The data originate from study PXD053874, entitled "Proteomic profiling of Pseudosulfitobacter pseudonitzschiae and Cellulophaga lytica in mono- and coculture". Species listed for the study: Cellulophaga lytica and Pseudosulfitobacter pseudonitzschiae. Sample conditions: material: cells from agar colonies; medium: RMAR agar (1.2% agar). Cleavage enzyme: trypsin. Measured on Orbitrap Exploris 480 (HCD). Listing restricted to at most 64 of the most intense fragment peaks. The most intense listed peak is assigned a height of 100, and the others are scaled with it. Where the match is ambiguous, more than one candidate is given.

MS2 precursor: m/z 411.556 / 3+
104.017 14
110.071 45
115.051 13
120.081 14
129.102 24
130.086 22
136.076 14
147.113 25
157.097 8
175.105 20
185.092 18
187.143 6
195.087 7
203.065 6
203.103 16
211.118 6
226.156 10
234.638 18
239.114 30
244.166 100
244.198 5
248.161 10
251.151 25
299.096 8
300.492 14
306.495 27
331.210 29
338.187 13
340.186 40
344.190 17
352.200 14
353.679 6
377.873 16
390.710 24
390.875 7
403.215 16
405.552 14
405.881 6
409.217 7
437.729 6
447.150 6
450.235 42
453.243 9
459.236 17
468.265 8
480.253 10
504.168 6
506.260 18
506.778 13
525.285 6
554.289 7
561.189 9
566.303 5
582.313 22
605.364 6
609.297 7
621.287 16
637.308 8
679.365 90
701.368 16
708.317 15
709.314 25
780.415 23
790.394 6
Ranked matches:
- TTLHTPGGHGVR, probability 99%
Modified residues: none | Molecular formula: C52H85N19O16 | Bonds covered: 9 of 11 | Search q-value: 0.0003 | Residues whose order the peaks leave open: G10-R12
Marked peaks: {"immonium H": 110.071, "int GG": 115.051, "int GV-CO": 129.102, "int GV": 157.097, "a2": 175.105, "b2-H2O": 185.092, "int GH": 195.087, "b2": 203.103, "int HT-CO": 211.118, "y4 2+": 234.638, "int HT": 239.114, "int LH": 251.151, "y9 3+": 306.495, "y3": 331.210, "y7 2+": 340.186, "y10 3+": 344.190, "int TLH": 352.200, "y11 3+": 377.873, "y8 2+": 390.710, "parent-H2O 3+": 405.552, "parent-NH3 3+": 405.881, "y9-H2O 2+": 450.235, "b4": 453.243, "y9 2+": 459.236, "y4": 468.265, "y10-H2O 2+": 506.778, "y5": 525.285, "b5": 554.289, "y11 2+": 566.303, "y6": 582.313, "y7": 679.365, "y8": 780.415}